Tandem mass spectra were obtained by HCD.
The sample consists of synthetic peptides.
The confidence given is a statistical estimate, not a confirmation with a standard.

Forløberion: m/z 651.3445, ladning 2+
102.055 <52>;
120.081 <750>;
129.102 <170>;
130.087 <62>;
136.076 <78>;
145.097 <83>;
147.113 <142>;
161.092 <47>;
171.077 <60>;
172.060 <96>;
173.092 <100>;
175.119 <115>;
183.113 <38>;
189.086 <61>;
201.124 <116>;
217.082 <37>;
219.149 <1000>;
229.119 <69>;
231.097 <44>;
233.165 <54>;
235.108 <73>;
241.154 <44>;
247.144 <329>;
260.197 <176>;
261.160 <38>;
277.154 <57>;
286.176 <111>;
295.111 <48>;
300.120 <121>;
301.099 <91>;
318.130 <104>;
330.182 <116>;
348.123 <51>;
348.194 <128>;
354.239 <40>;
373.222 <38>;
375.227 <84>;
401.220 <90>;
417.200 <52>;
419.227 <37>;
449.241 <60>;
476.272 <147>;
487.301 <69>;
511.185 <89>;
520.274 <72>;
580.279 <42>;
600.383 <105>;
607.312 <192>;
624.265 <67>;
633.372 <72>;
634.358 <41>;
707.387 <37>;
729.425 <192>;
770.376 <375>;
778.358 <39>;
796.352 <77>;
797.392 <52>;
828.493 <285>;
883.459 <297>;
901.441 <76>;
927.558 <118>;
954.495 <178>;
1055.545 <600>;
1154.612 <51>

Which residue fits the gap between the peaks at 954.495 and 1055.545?
Between the peaks lies a gap of 101.050, matching threonine (T), for which the residue mass is 101.048.

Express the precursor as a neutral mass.
Take the m/z, subtract 1.00728, multiply what remains by 2, and you get 1300.674 Da.

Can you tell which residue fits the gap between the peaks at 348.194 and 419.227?
Delta = 71.033; match: alanine (A) (residue mass 71.037).

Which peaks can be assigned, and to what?
y1 (147.113); y2 (260.197); y3 (375.227); y4 (476.272); y5 (607.312); y6 (770.376); y7 (883.459); y8 (954.495); y9 (1055.545); y10 (1154.612); b2 (247.144); b3 (348.194); b4 (419.227); y1-H2O (129.102); y1-NH3 (130.087); b3-H2O (330.182); b4-H2O (401.220); a2 (219.149); int. TA-CO (145.097); int. TA (173.092); int. VT-H2O (183.113); int. TD-CO (189.086); int. VT (201.124); int. TD (217.082); int. DI (229.119); int. LY (277.154); int. TAL (286.176); int. YM (295.111); int. MTD (348.123); int. TALY (449.241); int. YMTD (511.185); Imm-F (120.081); Imm-Y (136.076)

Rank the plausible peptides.
* FVTALYMTDIK - 0.99

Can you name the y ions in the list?
y1, y2, y3, y4, y5, y6, y7, y8, y9 and y10.

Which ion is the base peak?
m/z 219.149 corresponds to a2, i.e. the first 2 residues (FV), charge 1+, minus CO.

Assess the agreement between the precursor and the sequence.
The m/z calculates to 651.3441, so the error is +0.6 ppm.